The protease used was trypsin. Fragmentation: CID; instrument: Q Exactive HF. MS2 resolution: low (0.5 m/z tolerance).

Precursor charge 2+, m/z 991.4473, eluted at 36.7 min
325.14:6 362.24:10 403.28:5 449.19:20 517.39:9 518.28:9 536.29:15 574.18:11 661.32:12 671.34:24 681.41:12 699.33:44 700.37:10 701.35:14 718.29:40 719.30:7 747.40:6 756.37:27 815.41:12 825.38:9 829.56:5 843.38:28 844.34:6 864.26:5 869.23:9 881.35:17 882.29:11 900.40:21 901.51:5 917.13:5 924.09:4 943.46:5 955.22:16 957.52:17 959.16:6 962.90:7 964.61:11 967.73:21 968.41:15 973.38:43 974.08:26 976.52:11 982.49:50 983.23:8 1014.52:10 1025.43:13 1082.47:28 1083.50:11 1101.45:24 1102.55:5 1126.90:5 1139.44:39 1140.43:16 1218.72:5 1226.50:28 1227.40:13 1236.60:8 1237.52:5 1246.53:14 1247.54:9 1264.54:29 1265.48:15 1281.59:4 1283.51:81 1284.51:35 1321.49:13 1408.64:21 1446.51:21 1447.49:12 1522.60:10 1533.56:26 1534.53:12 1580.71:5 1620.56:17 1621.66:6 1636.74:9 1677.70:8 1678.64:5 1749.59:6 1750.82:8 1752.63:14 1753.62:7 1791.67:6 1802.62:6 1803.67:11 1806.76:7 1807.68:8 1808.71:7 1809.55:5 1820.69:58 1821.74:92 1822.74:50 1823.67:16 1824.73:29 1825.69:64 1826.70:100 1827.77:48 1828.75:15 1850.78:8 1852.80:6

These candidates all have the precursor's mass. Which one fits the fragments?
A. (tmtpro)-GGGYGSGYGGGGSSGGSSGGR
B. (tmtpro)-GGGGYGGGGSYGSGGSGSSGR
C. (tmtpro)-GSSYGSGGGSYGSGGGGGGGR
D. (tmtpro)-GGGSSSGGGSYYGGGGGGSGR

Answer: C

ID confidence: high
Fragment matches: 362.24: b1; 403.28: y5; 449.19: b2; 536.29: b3; 574.18: y8; 661.32: y9; 671.34: a4; 681.41: b4-H2O; 699.33: b4; 700.37: b4 isotope; 701.35: y10-NH3; 718.29: y10; 719.30: y10 isotope; 756.37: b5; 815.41: a6; 825.38: b6-H2O; 843.38: b6; 844.34: b6 isotope; 864.26: y11-NH3; 881.35: y11; 882.29: y11 isotope; 900.40: b7; 901.51: b7 isotope; 957.52: b8; 968.41: y12; 982.49: precursor-H2O++; 1014.52: b9; 1025.43: y13; 1082.47: y14; 1101.45: b10; 1102.55: b10 isotope; 1139.44: y15; 1140.43: y15 isotope; 1226.50: y16; 1227.40: y16 isotope; 1236.60: a11; 1246.53: b11-H2O; 1247.54: b11-H2O isotope; 1264.54: b11; 1283.51: y17; 1284.51: y17 isotope; 1321.49: b12; 1408.64: b13; 1446.51: y18; 1447.49: y18 isotope; 1522.60: b15; 1533.56: y19; 1534.53: y19 isotope; 1620.56: y20; 1621.66: y20 isotope; 1636.74: b17; 1750.82: b19